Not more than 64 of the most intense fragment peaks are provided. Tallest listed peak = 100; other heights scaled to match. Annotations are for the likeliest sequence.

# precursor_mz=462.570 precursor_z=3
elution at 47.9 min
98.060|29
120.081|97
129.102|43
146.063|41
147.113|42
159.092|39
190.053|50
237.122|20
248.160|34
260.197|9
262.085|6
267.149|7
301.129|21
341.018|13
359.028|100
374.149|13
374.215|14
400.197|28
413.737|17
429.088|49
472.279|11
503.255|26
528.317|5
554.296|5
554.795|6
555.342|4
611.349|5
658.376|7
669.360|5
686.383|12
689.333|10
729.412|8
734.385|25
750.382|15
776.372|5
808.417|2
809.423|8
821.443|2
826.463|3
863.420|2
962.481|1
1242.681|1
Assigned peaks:
y3 +QAR 374.215
y4 +E 503.255
y5 +W 689.333
y6 +S 776.372
b2 +YH 301.129
b3 +V 400.197
Imm-W 159.092
Shortlist:
1. YHVPLSWEQAR [confident, 99%]
Modifications: none; Molecular formula: C64H92N18O17; Calculated monoisotopic mass: 1384.6888 Da; Intensity explained: 17%; Bond coverage: 6 of 10; Organism: Mus musculus; Measured neutral mass: 1384.688 Da; Residues the ladder does not order: Y1-H2, P4-L5, Q9-R11

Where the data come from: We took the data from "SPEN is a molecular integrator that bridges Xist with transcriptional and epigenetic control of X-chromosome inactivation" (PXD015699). Organism of origin: Mus musculus. Experimental condition: material: nuclear extract; extract: GFP-trap immunoprecipitate. The protein sample was treated with trypsin for digestion. Spectra from Q Exactive HF-X, fragmentation method HCD.